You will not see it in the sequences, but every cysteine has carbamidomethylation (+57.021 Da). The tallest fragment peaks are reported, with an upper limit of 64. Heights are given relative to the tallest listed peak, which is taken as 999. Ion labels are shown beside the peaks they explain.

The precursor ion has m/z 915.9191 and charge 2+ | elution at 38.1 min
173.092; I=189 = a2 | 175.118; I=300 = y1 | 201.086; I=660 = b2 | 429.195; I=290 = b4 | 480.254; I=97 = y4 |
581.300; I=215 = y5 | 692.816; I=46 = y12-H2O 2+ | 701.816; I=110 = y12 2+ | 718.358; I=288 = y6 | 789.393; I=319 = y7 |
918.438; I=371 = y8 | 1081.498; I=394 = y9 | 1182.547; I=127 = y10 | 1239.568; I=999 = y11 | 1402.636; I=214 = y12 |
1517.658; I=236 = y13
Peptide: AEIDYGTYEAHTTFGR [near certain]
PTMs: none
Error: +0.9 ppm
Precursor neutral mass: 1829.824 Da
Residues whose order the peaks leave open: A1-E2, T13-G15

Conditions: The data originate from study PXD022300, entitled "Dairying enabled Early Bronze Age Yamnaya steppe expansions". The enzyme used for digestion was trypsin. Data acquired on Q Exactive HF.